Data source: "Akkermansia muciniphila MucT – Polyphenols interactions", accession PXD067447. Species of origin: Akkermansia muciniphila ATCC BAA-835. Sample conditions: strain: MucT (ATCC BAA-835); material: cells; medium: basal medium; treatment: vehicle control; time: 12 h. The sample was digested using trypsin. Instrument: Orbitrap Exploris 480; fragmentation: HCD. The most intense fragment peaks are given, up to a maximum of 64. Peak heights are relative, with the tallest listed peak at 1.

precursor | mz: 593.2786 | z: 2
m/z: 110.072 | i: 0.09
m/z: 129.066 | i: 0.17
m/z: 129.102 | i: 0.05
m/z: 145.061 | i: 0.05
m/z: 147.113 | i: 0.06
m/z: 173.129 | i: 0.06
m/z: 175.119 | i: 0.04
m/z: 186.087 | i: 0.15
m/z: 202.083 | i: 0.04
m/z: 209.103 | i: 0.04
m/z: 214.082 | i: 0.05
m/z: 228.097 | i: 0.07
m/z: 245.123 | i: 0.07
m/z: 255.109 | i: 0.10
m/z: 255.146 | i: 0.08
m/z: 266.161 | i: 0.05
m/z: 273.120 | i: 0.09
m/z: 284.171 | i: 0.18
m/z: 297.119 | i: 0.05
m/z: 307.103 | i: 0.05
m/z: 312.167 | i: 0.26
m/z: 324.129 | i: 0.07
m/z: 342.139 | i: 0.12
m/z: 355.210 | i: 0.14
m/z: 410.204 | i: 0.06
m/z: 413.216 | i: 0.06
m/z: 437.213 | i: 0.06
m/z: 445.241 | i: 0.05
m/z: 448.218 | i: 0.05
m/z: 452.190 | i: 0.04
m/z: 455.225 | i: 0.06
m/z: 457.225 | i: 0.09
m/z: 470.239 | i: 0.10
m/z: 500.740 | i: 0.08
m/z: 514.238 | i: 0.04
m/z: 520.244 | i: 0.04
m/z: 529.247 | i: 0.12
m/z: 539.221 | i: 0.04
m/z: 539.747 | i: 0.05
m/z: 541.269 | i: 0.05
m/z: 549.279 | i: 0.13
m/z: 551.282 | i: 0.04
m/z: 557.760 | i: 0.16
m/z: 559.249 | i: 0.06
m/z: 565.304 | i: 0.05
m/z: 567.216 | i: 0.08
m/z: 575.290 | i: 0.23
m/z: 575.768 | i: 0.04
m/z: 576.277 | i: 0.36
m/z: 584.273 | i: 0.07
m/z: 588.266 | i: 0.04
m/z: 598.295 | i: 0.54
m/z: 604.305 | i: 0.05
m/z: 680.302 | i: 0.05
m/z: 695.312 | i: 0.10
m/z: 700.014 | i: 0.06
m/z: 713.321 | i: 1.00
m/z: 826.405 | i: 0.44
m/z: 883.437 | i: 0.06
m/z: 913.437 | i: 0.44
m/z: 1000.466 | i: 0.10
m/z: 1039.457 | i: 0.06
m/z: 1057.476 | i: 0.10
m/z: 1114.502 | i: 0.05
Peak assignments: imm H 110.07 | b2 129.07 | y1-H2O 129.10 | int GS 145.06 | y1 147.11 | b3 186.09 | int GGS 202.08 | int AH 209.10 | a4 245.12 | b4-H2O 255.11 | y2-H2O 266.16 | b4 273.12 | y2 284.17 | int DAH 324.13 | b5-H2O 342.14 | y3 355.21 | y9-H2O^2 448.22 | b6-H2O 455.23 | y9^2 457.23 | y4 470.24 | y10^2 500.74 | y11-H2O^2 520.24 | y11^2 529.25 | y5 541.27 | y12^2 557.76 | precursor-H2O^2 584.27 | b7 588.27 | y6 598.30 | y7-H2O 695.31 | y7 713.32 | y8 826.41 | y9 913.44 | y10 1000.47 | b12 1039.46 | y11 1057.48 | y12 1114.50
Sequence: AGGSSLDGADAHK (confidence 99%)
PTMs: none | Chemical formula: C47H76N16O20 | Monoisotopic mass: 1184.5422 Da | Share of listed intensity explained: 69% | Bonds covered: 12 of 12 | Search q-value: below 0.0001 | Source protein: ATP synthase gamma chain (atpG, B2UNX5) | Organism: Akkermansia muciniphila | Observed mass: 1184.543 Da | Order taken from the database: none